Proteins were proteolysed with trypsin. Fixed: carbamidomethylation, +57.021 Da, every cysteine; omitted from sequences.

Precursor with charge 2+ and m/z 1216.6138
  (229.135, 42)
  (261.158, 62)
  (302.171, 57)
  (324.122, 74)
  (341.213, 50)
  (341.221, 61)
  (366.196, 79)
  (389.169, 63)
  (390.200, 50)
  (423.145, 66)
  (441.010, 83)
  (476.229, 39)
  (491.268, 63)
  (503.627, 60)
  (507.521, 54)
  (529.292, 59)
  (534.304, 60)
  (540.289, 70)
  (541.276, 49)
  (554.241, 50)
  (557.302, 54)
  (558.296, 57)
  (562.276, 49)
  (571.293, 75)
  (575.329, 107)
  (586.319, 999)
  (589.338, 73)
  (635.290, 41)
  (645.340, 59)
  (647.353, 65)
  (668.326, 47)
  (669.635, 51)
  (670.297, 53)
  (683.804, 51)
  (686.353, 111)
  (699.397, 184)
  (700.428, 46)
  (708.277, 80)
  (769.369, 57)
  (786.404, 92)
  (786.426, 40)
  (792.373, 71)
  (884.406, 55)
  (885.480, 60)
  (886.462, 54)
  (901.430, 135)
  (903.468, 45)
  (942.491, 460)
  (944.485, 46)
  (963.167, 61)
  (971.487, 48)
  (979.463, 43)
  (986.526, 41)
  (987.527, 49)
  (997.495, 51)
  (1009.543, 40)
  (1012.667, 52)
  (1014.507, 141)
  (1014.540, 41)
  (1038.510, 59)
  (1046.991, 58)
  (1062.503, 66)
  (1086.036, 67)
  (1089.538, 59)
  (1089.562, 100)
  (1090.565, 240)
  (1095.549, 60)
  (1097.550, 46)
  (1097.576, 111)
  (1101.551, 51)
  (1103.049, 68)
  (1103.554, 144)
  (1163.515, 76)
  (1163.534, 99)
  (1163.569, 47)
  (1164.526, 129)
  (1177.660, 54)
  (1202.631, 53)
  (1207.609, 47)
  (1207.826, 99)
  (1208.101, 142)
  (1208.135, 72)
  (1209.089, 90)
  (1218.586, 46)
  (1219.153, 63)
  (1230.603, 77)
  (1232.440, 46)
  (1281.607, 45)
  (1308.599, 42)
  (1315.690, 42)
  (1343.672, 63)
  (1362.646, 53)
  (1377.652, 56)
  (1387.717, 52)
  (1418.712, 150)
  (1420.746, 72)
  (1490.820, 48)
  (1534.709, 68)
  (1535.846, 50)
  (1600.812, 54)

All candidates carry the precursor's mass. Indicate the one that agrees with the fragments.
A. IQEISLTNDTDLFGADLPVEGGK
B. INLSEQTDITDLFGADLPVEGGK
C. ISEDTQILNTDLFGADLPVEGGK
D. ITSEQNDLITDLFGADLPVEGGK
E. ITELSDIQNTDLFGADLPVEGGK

Select B (INLSEQTDITDLFGADLPVEGGK). How many b and y ions does each candidate match? 12 for A, 17 for B, 12 for C, 14 for D and 12 for E.

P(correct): 99%
Fragment assignments:
- 261.158: y3 +GGK
- 390.200: y4 +E
- 586.319: y6 +PV
- 699.397: y7 +L
- 885.480: y9 +AD
- 942.491: y10 +G
- 1089.562: y11 +F
- 1202.631: y12 +L
- 1418.712: y14 +TD
- 1103.049: y21 2+
- 341.221: b3 +INL
- 557.302: b5 +SE
- 786.404: b7 +QT
- 901.430: b8 +D
- 1014.507: b9 +I
- 1230.603: b11 +TD
- 1343.672: b12 +L
- 668.326: b6-NH3
- 769.369: b7-NH3
- 884.406: b8-NH3
- 997.495: b9-NH3
- 1097.550: b10-H2O
- 1600.812: b15-H2O
- 986.526: a9
- 1207.609: prec-H2O 2+
- 1208.101: prec-NH3 2+
- 987.527: a9 isotope
- 1103.554: y21 2+ isotope